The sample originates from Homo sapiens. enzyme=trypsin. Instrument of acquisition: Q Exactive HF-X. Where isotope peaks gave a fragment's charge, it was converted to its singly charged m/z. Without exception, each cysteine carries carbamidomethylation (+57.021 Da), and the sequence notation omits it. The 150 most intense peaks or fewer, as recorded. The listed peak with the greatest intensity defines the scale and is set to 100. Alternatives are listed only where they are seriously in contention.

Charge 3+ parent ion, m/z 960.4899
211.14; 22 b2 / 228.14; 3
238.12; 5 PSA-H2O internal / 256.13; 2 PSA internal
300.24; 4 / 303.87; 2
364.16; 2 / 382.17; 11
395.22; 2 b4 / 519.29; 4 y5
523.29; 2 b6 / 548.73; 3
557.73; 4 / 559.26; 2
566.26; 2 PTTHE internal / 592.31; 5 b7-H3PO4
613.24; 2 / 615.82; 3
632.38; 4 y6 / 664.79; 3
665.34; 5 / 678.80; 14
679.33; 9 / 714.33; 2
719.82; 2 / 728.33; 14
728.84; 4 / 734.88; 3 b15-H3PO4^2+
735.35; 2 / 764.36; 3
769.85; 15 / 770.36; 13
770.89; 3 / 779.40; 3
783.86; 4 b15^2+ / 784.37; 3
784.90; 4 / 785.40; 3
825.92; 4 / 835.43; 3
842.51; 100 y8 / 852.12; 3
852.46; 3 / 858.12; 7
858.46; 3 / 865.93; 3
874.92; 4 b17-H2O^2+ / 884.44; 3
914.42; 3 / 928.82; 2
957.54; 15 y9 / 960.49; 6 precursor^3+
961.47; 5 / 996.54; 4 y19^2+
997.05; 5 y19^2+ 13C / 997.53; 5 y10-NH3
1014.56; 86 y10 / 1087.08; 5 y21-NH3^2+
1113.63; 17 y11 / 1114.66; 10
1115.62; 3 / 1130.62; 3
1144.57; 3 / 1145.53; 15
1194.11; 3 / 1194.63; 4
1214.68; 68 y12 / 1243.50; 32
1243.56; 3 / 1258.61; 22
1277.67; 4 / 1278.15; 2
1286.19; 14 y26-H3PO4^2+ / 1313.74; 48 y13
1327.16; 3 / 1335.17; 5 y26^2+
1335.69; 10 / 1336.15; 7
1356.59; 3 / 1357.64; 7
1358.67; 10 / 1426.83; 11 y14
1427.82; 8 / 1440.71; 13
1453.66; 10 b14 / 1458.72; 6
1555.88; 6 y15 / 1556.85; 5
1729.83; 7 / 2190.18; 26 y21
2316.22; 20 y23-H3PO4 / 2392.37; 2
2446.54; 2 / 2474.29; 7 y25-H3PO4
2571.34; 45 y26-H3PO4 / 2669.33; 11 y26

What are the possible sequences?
{"PLPSAGS(ph)PTPTTHEIVTVGDPLLSSGLR": 0.90, "PLPSAGSPT(ph)PTTHEIVTVGDPLLSSGLR": 0.05}
Positional isomers that this scan does not fully resolve.